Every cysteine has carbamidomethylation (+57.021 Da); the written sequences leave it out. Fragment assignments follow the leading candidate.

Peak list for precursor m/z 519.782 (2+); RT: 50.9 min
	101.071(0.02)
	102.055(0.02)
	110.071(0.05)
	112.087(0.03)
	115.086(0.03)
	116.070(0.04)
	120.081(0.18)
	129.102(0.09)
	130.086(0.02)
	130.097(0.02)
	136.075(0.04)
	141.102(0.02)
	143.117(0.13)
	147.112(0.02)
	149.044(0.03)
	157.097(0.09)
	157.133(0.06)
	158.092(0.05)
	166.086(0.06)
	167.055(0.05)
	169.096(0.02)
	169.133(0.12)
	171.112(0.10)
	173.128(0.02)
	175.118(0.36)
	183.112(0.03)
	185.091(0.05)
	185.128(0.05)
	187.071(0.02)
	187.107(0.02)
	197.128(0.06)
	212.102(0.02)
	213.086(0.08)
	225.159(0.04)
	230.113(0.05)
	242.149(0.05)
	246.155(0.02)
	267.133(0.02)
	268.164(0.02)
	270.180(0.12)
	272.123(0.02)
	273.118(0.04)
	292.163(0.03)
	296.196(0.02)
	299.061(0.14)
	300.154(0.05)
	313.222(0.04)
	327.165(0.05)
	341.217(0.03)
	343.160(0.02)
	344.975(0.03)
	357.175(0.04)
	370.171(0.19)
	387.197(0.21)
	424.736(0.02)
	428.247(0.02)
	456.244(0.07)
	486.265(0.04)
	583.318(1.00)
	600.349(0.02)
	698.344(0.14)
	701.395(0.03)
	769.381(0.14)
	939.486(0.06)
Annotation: [(112.087, "R-17 immonium"), (129.102, "a(2)"), (143.117, "int(GL-28)"), (157.097, "b(2)"), (157.133, "int(LA-28)"), (158.092, "y(1)-17"), (169.133, "int(PV-28)"), (171.112, "int(GL)"), (175.118, "y(1)"), (185.091, "int(DP-28)"), (185.128, "int(LA)"), (187.071, "int(AD)"), (197.128, "int(PV)"), (213.086, "int(DP)"), (242.149, "int(GLA)"), (270.180, "b(3)"), (273.118, "y(2)-17"), (292.163, "y(5)^2"), (300.154, "int(LAD)"), (313.222, "a(4)"), (341.217, "b(4)"), (357.175, "int(GLAD)"), (370.171, "y(3)-17"), (387.197, "y(3)"), (428.247, "a(5)"), (456.244, "b(5)"), (486.265, "y(4)"), (583.318, "y(5)"), (698.344, "y(6)"), (769.381, "y(7)"), (939.486, "y(9)")]
Potential peptides: {"VGLADPVPDR": "99%"}
PTMs: none
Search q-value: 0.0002
Measured neutral mass: 1037.549 Da

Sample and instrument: The sample was taken from Brugia malayi. Sample conditions: material: microfilariae; time: microfilariae; treatment: PNGase F deglycosylation in 18O water; extract: total tryptic peptides (no enrichment). Peptides were generated by digestion with trypsin. Data were collected with HCD fragmentation on Q Exactive.